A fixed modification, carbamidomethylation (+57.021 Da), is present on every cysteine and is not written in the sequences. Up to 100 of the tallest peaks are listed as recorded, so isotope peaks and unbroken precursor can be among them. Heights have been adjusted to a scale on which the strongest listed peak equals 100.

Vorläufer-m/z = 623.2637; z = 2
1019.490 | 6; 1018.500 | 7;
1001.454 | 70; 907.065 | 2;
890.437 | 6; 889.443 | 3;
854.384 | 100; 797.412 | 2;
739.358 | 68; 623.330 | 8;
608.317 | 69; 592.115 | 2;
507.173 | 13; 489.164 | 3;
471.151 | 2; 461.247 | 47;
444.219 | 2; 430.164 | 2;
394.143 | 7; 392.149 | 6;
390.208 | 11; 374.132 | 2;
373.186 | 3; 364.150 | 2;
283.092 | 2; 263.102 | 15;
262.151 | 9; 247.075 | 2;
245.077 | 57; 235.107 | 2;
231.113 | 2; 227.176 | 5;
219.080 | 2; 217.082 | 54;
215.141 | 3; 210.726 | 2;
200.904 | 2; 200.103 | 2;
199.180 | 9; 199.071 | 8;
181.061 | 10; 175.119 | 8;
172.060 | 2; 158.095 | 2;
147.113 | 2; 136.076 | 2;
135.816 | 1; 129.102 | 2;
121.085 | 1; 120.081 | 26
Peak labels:
| m/z | ion |
|---|---|
| 175.119 | y1+ |
| 262.151 | y2+ |
| 390.208 | y3+ |
| 461.247 | y4+ |
| 608.317 | y5+ |
| 739.358 | y6+ |
| 854.384 | y7+ |
| 1001.454 | y8+ |
| 245.077 | b2+ |
| 392.149 | b3+ |
| 507.173 | b4+ |
| 158.095 | y1-NH3+ |
| 373.186 | y3-NH3+ |
| 444.219 | y4-NH3+ |
| 374.132 | b3-H2O+ |
| 489.164 | b4-H2O+ |
| 217.082 | a2+ |
| 364.150 | a3+ |
| 200.103 | AQ internal |
| 219.080 | DM-CO internal |
| 235.107 | FD-CO internal |
| 247.075 | DM internal |
| 263.102 | FD internal |
| 394.143 | FDM internal |
| 120.081 | imm F |
| 121.085 | imm F isotope |
Matches:
- DEFDMFAQSR (99%)
Mods: none | Elemental formula: C53H76N14O19S | Calculated monoisotopic mass: 1244.5132 Da | Mass error: -0.3 ppm | Cleavages seen: 8 of 9 | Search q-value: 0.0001 | Stretches of unproven order: D1-E2

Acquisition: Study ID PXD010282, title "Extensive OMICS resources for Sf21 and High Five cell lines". Species listed for the study: Spodoptera frugiperda and Trichoplusia ni. Cell pellets lysed by sonication in RapiGest, reduced/alkylated, TCA precipitated, LysC/trypsin digested, HLB desalted, offline high-pH RP fractionation into 10 pooled fractions; nanoLC-MS/MS DDA HCD on Orbitrap Fusion Lumos. Experimental condition: strain: High Five; material: cells; extract: tryptic peptides, high pH reversed-phase prefractionated; method: MaxQuant Andromeda peak list, HCD FTMS. Peptides were produced with trypsin as the protease. Fragment m/z values are singly charged equivalents where a charge could be assigned, and as recorded otherwise.